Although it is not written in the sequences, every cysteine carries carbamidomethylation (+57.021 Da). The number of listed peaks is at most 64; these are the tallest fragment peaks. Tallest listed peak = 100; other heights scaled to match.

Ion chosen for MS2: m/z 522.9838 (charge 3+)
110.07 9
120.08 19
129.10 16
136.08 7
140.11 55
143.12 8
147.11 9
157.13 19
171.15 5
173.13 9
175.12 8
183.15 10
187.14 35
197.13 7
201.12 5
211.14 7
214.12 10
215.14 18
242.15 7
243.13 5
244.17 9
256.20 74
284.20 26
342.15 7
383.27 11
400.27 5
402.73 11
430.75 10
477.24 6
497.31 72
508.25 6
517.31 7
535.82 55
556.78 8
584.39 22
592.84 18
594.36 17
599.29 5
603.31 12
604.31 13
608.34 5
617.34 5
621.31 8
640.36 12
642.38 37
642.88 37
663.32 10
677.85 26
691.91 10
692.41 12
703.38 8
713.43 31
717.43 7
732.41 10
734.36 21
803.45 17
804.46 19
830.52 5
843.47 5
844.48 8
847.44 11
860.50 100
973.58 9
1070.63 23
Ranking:
1. K[Propionyl]VVNPLFEK[Propionyl]RPK [likely, 80%]
2. [Propionyl]-KVVNPLFEK[Propionyl]RPK [unlikely, 10%]
Positional isomers that this scan does not fully resolve.
Protein: Large ribosomal subunit protein eL8 (RPL7A, P62424)
Protein positions: 26-37
Taxon: Homo sapiens
Annotated peaks (top candidate): [(860.50, "y6"), (256.20, "a2"), (497.31, "b4"), (535.82, "y8++"), (642.88, "y10++ 13C"), (642.38, "y10++"), (713.43, "y5"), (284.20, "b2"), (1070.63, "y8"), (584.39, "y4"), (120.08, "immonium F"), (157.13, "a1"), (592.84, "y9++"), (594.36, "b5"), (129.10, "y1-H2O"), (692.41, "y11++ 13C"), (383.27, "b3"), (430.75, "y6++"), (691.91, "y11++"), (183.15, "PL-CO internal"), (214.12, "VN internal"), (147.11, "y1"), (244.17, "y2"), (973.58, "y7"), (211.14, "PL internal"), (400.27, "y3"), (843.47, "y6-NH3"), (617.34, "FEK[Propionyl]R internal")]

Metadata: Species listed for the study: Escherichia coli and Homo sapiens. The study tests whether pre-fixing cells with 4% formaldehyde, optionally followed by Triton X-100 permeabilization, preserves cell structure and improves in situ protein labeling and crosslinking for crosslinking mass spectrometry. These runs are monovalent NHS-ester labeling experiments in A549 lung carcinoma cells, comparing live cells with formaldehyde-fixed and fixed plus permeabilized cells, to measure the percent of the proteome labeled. Sample details: strain: A549; material: cells; treatment: 4% formaldehyde fixation; dose: 1 mM labeling reagent; time: 30 min labeling; medium: Ham's F-12K with 10% FBS. Peptides were generated by digestion with trypsin. The fragmentation method was HCD, and the measurements were made on Orbitrap Eclipse.